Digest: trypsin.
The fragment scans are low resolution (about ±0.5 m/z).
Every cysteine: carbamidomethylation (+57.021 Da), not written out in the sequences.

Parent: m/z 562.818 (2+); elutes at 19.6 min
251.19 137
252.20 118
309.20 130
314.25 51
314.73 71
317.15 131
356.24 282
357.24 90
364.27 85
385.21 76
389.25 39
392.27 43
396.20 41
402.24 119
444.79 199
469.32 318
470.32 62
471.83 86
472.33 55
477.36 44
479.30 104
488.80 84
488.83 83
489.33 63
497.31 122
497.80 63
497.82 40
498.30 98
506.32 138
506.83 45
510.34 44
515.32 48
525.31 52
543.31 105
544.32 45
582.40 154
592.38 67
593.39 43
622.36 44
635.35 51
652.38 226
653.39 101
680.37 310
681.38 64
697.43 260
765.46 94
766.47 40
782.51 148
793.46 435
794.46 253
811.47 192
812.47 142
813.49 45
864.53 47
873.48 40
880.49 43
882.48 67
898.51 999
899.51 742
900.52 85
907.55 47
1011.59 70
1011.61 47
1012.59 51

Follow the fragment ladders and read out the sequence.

With m/z 562.818 and charge 2+, the precursor has a neutral mass of 1123.621 Da.

In the y series, reading runs from the C-terminus and begins at water plus a proton (19.018):
y ion 356.24: +337.22 = a gap (residues unknown)
y ion 469.32: +113.08 = L/I
y ion 582.40: +113.08 = L/I
y ion 697.43: +115.03 = D
y ion 811.47: +114.04 = N
y ion 898.51: +87.04 = S
y ion 1011.59: +113.08 = L/I
Subtracting the last y ion from MH+: 113.04 = L/I

b series | from N-terminus | start H+ (1.007):
b ion 314.25: +313.24 = a gap (residues unknown)
b ion 543.31: +229.06 = possibly D + N, or K/Q + T

That gives LLSNDLL(337.22 Da); these steps do not settle the rest. Read L as L or I.

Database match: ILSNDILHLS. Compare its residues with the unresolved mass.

337.22 Da is HLS, whose residues add up to 337.175.
Peptide mass: 1123.624 Da (calculated).

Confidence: 99%
Fragment annotation:
ion	m/z
b3	314.25
y3	356.24
y3+i	357.24
y4	469.32
y4+i	470.32
y9(2+)	506.32
a5	515.32
b5-H2O	525.31
b5	543.31
b5+i	544.32
y5	582.40
y6	697.43
y7-H2O	793.46
y7	811.47
y8-H2O	880.49
y8	898.51
y9	1011.59